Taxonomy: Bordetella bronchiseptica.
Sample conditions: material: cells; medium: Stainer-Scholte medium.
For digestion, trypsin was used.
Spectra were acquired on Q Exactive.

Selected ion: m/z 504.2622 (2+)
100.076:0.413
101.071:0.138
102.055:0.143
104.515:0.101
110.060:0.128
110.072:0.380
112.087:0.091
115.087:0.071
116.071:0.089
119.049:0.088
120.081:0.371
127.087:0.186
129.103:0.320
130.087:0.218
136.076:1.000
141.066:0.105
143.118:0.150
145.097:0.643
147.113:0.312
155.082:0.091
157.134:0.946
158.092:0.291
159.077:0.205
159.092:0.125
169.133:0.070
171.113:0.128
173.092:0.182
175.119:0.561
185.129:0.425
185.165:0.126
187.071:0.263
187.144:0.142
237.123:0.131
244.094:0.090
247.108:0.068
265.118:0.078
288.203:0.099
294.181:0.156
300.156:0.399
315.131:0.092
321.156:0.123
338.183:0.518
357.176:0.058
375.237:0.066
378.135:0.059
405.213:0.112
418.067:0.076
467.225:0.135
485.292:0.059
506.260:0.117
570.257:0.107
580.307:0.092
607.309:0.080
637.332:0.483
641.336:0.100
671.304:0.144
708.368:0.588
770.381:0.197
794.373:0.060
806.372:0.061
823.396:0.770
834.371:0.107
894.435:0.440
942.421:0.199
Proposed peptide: LADAGIEYR
Confidence: 0.99
PTMs: none
Chemical formula: C44H70N12O15
Monoisotopic mass: 1006.5084 Da
Precursor error: +1.5 ppm
Bonds covered: 8 of 8
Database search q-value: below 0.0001
Protein match: Histidine--tRNA ligase (hisS, Q7WHN1)
Order taken from the database: none
Ions assigned:
  102.055 imm. E
  112.087 imm. R-17
  136.076 imm. Y
  143.118 int GI-28
  157.134 a2
  158.092 y1-17
  159.077 int AD-28
  171.113 int GI
  175.119 y1
  185.129 b2
  187.071 int AD
  244.094 int DAG
  300.156 b3
  315.131 int ADAG
  321.156 y2-17
  338.183 y2
  357.176 int DAGI
  467.225 y3
  580.307 y4
  637.332 y5
  708.368 y6
  806.372 y7-17
  823.396 y7
  894.435 y8